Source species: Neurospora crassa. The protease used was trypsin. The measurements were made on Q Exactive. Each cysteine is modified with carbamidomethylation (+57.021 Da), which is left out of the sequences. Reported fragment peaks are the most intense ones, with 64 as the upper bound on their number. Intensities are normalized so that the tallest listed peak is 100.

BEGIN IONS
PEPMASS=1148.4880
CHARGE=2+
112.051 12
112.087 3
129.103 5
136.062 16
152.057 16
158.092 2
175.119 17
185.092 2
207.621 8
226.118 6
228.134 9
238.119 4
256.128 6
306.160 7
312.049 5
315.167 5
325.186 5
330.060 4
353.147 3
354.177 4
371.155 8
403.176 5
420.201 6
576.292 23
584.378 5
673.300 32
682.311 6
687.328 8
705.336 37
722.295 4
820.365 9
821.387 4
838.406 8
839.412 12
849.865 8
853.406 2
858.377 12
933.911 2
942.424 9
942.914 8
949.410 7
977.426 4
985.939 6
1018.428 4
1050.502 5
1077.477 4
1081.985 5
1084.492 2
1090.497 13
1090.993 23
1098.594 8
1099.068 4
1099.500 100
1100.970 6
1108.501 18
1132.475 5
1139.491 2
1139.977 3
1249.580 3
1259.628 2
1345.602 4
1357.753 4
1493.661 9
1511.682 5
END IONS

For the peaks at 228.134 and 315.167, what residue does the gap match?
gap=87.033; residue=serine (S); residue mass=87.032

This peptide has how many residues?
The peptide is 21 residues long.

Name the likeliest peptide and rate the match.
* LNSPAPGTDGRNS[+79.9663]EDEGVNMR [99%]

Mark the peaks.
175.12 y1, 306.16 y2, 420.20 y3, 576.29 y5, 705.34 y6, 820.37 y7, 949.41 y8, 722.30 y12++, 228.13 b2, 315.17 b3, 853.41 b9, 158.09 y1-NH3, 403.18 y3-NH3, 687.33 y6-H2O, 1018.43 y9-H3PO4, 1132.48 y10-H3PO4, 1345.60 y12-H3PO4, 673.30 y12-H3PO4++, 858.38 y16-H3PO4++, 942.42 y18-H3PO4++, 985.94 y19-H3PO4++, 1249.58 b13-H3PO4, 1493.66 b15-H3PO4, 1099.50 precursor-H3PO4++, 1139.49 precursor-H2O++, 1139.98 precursor-NH3++, 185.09 int. SP, 226.12 int. APG, 238.12 int. SPA-H2O, 256.13 int. SPA, 371.16 int. PGTD, 112.09 imm. R-NH3

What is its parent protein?
Conserved oligomeric Golgi complex subunit 4 (NCU11246, A7UW80), residues 441 to 461.

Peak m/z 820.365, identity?
Assignment for m/z 820.365: y7, i.e. the last 7 residues (DEGVNMR), charge 1+.

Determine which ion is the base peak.
That's precursor-H3PO4++ at m/z 1099.500, in other words the whole peptide after loss of phosphoric acid.

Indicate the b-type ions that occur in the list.
b2, b3 and b9.